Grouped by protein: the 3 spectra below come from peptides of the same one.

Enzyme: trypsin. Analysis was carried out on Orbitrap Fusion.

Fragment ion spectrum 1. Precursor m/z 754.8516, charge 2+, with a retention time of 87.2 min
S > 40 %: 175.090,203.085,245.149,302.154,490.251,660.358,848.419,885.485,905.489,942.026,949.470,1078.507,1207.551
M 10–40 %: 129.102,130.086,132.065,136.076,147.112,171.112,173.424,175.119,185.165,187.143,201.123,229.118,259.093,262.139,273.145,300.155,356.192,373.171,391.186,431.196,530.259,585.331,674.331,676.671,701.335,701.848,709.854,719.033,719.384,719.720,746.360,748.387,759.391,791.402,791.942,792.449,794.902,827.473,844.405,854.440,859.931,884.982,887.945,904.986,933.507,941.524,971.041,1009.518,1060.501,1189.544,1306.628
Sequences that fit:
1) MAVEETGMGIVEDK (confidence 99%)
Identified fragments:
129.102: y1-H2O
130.086: y1-NH3
147.112: y1
171.112: int. AV
175.090: a2
201.123: int. VE-CO
203.085: b2
229.118: int. VE
259.093: int. EE
262.139: y2
300.155: int. AVE
302.154: b3
373.171: y3-H2O
391.186: y3
431.196: b4
490.251: y4
585.331: y5-H2O
660.358: y6
791.402: y7
848.419: y8
949.470: y9
1060.501: y10-H2O
1078.507: y10
1189.544: y11-H2O
1207.551: y11
1306.628: y12

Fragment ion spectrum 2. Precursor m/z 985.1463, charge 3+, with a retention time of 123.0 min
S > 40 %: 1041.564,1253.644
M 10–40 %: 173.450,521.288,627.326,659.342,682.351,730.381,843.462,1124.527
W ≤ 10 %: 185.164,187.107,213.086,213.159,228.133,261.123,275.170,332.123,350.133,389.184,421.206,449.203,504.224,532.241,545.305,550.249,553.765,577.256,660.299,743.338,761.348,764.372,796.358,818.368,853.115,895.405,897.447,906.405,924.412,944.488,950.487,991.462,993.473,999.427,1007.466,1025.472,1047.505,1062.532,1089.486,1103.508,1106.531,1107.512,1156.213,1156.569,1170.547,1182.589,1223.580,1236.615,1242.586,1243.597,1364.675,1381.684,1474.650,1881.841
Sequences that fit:
1) LNDM(ox)GLTYTVFSDVQPDPTLANAQAGAK (confidence 99%)
Identified fragments:
213.086: int. PD
228.133: b2
275.170: y3
332.123: int. FSD-H2O
350.133: int. FSD
449.203: int. VFSD
521.288: y11²⁺
545.305: y6
627.326: y13²⁺
659.342: y7
660.299: b6
682.351: y14-H2O²⁺
730.381: y8
743.338: b7-H2O
761.348: b7
843.462: y9
906.405: b8-H2O
924.412: b8
1025.472: b9
1041.564: y11
1106.531: b10-H2O
1107.512: b10-NH3
1124.527: b10
1236.615: y13-NH3
1253.644: y13
1364.675: y14-NH3
1381.684: y14

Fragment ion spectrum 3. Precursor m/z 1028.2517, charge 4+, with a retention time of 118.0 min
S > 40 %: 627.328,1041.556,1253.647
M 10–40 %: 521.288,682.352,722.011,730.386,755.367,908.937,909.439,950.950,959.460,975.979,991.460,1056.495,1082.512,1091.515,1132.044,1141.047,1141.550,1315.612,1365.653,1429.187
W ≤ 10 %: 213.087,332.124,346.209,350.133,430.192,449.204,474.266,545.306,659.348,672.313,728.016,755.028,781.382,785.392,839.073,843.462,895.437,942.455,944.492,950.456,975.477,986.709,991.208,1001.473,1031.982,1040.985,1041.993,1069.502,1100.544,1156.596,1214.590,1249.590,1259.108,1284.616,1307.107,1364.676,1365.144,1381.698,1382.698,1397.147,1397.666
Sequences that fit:
1) NGYTHVITDRLNDM(ox)GLTYTVFSDVQPDPTLANAQAGAK (confidence 99%)
Identified fragments:
213.087: int. PD
332.124: int. FSD-H2O
346.209: y4
350.133: int. FSD
430.192: int. SDVQ
449.204: int. VFSD
474.266: y5
521.288: y11²⁺
545.306: y6
627.328: y13²⁺
659.348: y7
672.313: b6
682.352: y14-H2O²⁺
728.016: b19³⁺
730.386: y8
785.392: b7
839.073: b22³⁺
843.462: y9
908.937: b16²⁺
909.439: b16²⁺ 13C
950.456: b17-H2O²⁺
950.950: b17-NH3²⁺
959.460: b17²⁺
1001.473: b9
1031.982: b18-H2O²⁺
1040.985: b18²⁺
1041.556: y11
1082.512: b19-H2O²⁺
1091.515: b19²⁺
1132.044: b20-H2O²⁺
1141.047: b20²⁺
1141.550: b20²⁺ 13C
1156.596: y12
1214.590: b21²⁺
1249.590: b22-NH3²⁺
1253.647: y13
1307.107: b23-NH3²⁺
1315.612: b23²⁺
1364.676: y14-NH3
1365.144: b24²⁺
1365.653: b24²⁺ 13C
1381.698: y14
1382.698: y14 13C
1429.187: b25²⁺

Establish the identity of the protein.
Aldehyde-alcohol dehydrogenase (adhE, A0ABV1D561, Enterocloster hominis).

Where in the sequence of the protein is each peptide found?
MAVEETGMGIVEDK (62-75), NGYTHVITDRLNDMGLTYTVFSDVQPDPTLANAQAGAK (501-538), LNDMGLTYTVFSDVQPDPTLANAQAGAK (511-538).

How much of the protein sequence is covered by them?
Of the 870 residues in the protein, the peptides cover 52, or 6%.